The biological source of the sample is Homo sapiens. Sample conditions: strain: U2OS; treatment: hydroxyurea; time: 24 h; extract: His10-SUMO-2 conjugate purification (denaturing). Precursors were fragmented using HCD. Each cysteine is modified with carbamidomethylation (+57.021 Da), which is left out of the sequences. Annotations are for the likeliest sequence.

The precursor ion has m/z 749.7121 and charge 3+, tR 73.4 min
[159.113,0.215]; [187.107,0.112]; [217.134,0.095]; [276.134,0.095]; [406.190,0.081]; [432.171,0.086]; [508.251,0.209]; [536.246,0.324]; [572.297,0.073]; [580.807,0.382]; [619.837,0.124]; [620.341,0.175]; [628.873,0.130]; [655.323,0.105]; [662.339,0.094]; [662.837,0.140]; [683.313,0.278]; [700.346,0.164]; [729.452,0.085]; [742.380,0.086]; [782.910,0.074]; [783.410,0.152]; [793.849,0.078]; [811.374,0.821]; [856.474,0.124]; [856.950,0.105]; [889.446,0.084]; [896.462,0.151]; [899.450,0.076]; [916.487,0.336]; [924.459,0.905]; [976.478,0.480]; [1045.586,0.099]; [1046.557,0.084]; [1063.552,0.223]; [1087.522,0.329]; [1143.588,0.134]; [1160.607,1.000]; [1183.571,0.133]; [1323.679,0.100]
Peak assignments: 432.171 -> y(4); 916.487 -> y(8); 1063.552 -> y(9); 1160.607 -> y(10); 580.807 -> y(10)++; 1323.679 -> y(11); 662.339 -> y(11)++; 782.910 -> y(13)++; 536.246 -> b(5); 683.313 -> b(6); 811.374 -> b(7); 406.190 -> b(7)++; 924.459 -> b(8); 1087.522 -> b(9); 1143.588 -> y(10)-NH3; 572.297 -> y(10)-NH3++; 508.251 -> a(5); 655.323 -> a(6); 896.462 -> a(8); 276.134 -> int(FQ); 662.837 -> y(11)++ isotope
Best candidate: [Gln->pyro-Glu]-QLSSHFQIYPFSLRKPNSD
Certainty: 90%
Runners-up: none close
Mass error: +1.1 ppm
Bonds covered: 8 of 18
Source protein: Ethanolaminephosphotransferase 1 (SELENOI, Q9C0D9)
Location: 368-386
Stretches of unproven order: Q1-H5, S12-K15, P16-D19